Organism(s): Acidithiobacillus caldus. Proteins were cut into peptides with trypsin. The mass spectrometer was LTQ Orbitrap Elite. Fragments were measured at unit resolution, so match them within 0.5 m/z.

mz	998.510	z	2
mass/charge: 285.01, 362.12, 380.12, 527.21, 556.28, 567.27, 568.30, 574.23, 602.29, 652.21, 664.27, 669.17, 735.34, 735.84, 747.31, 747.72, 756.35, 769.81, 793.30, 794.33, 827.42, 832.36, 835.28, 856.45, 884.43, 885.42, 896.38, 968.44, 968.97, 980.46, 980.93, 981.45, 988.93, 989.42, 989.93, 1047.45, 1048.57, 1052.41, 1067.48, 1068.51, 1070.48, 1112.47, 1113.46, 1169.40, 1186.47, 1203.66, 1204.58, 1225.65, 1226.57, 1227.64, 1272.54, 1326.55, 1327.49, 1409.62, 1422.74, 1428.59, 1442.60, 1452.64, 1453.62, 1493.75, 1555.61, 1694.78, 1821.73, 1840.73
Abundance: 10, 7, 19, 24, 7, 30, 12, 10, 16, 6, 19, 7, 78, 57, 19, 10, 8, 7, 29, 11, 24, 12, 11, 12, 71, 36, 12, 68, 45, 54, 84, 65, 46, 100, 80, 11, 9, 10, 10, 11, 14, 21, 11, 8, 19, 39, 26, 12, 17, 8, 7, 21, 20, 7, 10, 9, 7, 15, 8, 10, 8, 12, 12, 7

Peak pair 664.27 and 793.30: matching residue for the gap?
The peaks are 129.03 apart, matching glutamate (E) with residue mass 129.04.

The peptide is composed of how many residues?
The peptide is 18 residues long.

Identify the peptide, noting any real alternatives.
HFLEHEYRGGPVAIGSAR - 99%

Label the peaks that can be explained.
574.23 -> y6, 827.42 -> y9, 884.43 -> y10, 1203.66 -> y12, 602.29 -> y12++, 735.34 -> y14++, 856.45 -> y16++, 285.01 -> b2, 527.21 -> b4, 664.27 -> b5, 793.30 -> b6, 1112.47 -> b8, 1169.40 -> b9, 1226.57 -> b10, 1422.74 -> b12, 1493.75 -> b13, 747.31 -> b13++, 832.36 -> b15++, 1821.73 -> b17, 556.28 -> y6-H2O, 1452.64 -> y14-NH3, 1694.78 -> y16-NH3, 380.12 -> b3-H2O, 989.42 -> precursor-H2O++, 794.33 -> b6 isotope, 885.42 -> y10 isotope, 1113.46 -> b8 isotope, 1204.58 -> y12 isotope, 1227.64 -> b10 isotope, 1453.62 -> y14-NH3 isotope

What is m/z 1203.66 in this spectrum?
The peak at m/z 1203.66 is the ion y12, which here means the last 12 residues (YRGGPVAIGSAR), charge 1+.

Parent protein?
Pyridine nucleotide-disulfide oxidoreductase (BAE27_04935, A0A1E7YP95), residues 146 to 163; number of other genes with the same peptide: 2.

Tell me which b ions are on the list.
b2, b4, b5, b6, b8, b9, b10, b12, b13, b15 and b17.